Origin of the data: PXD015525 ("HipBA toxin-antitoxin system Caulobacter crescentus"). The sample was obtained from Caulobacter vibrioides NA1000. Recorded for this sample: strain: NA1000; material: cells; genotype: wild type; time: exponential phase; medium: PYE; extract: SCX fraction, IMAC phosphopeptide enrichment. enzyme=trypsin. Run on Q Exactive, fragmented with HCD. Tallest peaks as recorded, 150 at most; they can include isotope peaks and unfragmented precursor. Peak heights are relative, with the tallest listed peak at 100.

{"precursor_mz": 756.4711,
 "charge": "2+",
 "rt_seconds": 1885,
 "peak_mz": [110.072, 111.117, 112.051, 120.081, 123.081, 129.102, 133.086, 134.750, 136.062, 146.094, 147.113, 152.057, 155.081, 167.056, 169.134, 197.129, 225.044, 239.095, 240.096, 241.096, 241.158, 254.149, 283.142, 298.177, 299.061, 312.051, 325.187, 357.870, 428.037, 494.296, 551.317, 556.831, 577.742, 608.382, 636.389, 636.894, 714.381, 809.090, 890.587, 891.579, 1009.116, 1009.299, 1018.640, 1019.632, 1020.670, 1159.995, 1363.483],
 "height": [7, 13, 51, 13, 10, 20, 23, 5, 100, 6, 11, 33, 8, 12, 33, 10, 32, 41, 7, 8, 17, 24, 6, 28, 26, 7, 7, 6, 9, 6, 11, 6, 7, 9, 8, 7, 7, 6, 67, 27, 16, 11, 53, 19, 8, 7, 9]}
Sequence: [+27.9949]-VLGPVGAPIGLHLIK (doubtful, 35%)
Observed mass: 1510.928 Da
Assignments:
147.113  y1
890.587  y8
1018.640  y10
636.389  y13^2
241.158  b2
298.177  b3
494.296  b5
551.317  b6
129.102  y1-18
254.149  int(GPV)
325.187  int(PVGA)
110.072  imm. H
636.894  y13^2 M+1